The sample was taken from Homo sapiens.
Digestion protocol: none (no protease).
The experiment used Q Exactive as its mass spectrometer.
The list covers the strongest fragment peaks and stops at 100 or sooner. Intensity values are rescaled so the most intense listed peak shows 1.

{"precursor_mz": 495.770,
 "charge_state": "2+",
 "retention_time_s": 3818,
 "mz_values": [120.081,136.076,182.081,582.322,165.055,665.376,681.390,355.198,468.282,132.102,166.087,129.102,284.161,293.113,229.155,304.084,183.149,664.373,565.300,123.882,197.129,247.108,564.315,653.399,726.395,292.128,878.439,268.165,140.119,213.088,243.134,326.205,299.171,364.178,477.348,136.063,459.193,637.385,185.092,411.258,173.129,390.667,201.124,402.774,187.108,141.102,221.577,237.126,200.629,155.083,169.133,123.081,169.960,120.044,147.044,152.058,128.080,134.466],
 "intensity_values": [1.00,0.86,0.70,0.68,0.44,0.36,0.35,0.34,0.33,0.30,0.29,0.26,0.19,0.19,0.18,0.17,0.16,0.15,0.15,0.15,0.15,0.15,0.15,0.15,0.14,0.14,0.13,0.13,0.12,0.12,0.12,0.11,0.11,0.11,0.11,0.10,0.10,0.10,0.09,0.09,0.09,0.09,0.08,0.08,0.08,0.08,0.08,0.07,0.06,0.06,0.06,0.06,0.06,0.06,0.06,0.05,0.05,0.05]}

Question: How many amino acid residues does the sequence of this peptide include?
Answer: 9 residues.

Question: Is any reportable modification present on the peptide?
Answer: No modification to report.

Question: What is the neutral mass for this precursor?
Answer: Taking the proton mass 1.00728 off the m/z and then multiplying by 2 gives 989.525 Da.

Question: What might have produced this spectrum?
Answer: SPVALNVQY [confident]

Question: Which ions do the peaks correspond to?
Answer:
y1 182.081
b2 185.092
b3 284.161
b4 355.198
b5 468.282
b6 582.322
b7 681.390
y2-18 292.128
y2-17 293.113
b6-18 564.315
b6-17 565.300
b7-17 664.373
a7 653.399
internal PVA 268.165
internal ALN 299.171
immonium Y 136.076

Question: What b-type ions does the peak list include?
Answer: b2, b3, b4, b5, b6 and b7.

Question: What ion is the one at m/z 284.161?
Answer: m/z 284.161 is assigned as b3, that is, the first 3 residues (SPV), charge 1+.